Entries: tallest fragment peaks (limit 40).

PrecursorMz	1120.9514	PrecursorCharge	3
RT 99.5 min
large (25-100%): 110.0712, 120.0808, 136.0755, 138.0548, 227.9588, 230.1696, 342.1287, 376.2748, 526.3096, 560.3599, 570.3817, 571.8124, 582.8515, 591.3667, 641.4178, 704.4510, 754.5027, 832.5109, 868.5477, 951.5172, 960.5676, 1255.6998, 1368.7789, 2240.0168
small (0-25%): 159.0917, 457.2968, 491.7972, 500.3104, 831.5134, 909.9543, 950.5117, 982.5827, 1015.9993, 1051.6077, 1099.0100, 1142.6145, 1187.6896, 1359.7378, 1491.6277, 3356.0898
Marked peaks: {"376.2748": "y1", "230.1696": "intact tag", "754.5027": "b5", "591.3667": "y3", "960.5676": "y6", "570.3817": "b3", "641.4178": "b4", "136.0755": "Y immonium", "832.5109": "y5", "1255.6998": "b9", "868.5477": "b6", "1368.7789": "b10", "704.4510": "y4", "1142.6145": "b8", "982.5827": "b7", "1359.7378": "y10", "1187.6896": "y8", "457.2968": "b2"}
First choice: [TMT6plex]-QVIALNNC[Carbamidomethyl]LLALYTNAGDQVQQLSQK[TMT6plex]
Assignment confidence: 0.99
Other contenders: none found
Calculated mass: 3359.8277 Da
Backbone bonds with an ion: 16 of 25
From protein: Signal recognition particle subunit SRP72 (Srp72, Q5BHY9)
Protein positions: 297-322
Order not shown by the fragments: Q1-V2, A11-A16, G17-D18, Q19-V20, S24-Q25

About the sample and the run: Derived from Drosophila melanogaster. Sample details: material: embryos; time: 18-24 h after egg laying; extract: anti-HA immunoprecipitation; mixed conditions: BRWD3-HA IP and Oregon-R control IP, 3 replicates each. The peptides come from proteins digested with trypsin. Fragmentation was carried out by HCD, with Orbitrap Fusion as the instrument.